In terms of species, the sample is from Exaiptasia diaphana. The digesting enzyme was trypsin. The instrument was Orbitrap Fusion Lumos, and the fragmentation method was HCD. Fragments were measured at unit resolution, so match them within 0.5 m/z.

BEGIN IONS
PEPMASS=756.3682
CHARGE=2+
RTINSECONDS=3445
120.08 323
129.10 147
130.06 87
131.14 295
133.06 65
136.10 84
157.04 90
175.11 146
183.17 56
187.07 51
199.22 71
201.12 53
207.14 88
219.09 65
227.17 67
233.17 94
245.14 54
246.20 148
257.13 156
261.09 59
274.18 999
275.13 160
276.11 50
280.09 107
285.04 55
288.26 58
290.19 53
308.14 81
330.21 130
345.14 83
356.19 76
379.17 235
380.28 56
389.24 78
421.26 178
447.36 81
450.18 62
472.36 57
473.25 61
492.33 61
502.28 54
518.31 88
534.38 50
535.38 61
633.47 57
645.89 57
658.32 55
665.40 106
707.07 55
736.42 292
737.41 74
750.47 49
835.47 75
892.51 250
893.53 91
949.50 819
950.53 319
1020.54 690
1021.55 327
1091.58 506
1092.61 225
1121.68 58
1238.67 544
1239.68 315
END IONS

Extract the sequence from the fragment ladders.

With a charge of 2+, the precursor at m/z 756.3682 amounts to 1510.722 Da as a neutral molecule.

y series from the C-terminal end, starting value H2O + H+ (19.018):
y1 175.11: +156.09 = R
y3 389.24: +214.13 = a gap that fits D + V, or L/I + T (order open)
y4 518.31: +129.07 = E
y5 665.40: +147.09 = F
y6 736.42: +71.02 = A
y7 835.47: +99.05 = V
y8 892.51: +57.04 = G
y9 949.50: +56.99 = G
y10 1020.54: +71.04 = A
y11 1091.58: +71.04 = A
y12 1238.67: +147.09 = F
Step from the last y ion to MH+: 273.06 = a gap that fits C(+57.02) + L/I, or S + W (order open)

Beginning at a proton (1.007), read the b ions from the N-terminus:
b(n) 421.26: +420.25 = residues left unassigned
b(n) 492.33: +71.07 = A

So far the sequence reads (273.06 Da)FAAGGVAFE(214.13 Da)R, with masses in place of the unread parts.

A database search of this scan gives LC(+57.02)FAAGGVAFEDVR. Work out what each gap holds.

The gap of 273.06 is LC(+57.02), calculated 273.115.
The gap of 214.13 is DV, calculated 214.095.
The whole peptide comes to 1510.724 Da, against 1510.722 measured.

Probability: 0.99
Labelled peaks: 120.08: F immonium; 175.11: y1; 246.20: a2; 257.13: y2-NH3 or b2-NH3; 274.18: b2 or y2; 389.24: y3; 421.26: b3; 492.33: b4; 518.31: y4; 535.38: a5; 665.40: y5; 736.42: y6; 737.41: y6 isotope; 835.47: y7; 892.51: y8; 893.53: y8 isotope; 949.50: y9; 950.53: y9 isotope; 1020.54: y10; 1021.55: y10 isotope; 1091.58: y11; 1092.61: y11 isotope; 1238.67: y12; 1239.68: y12 isotope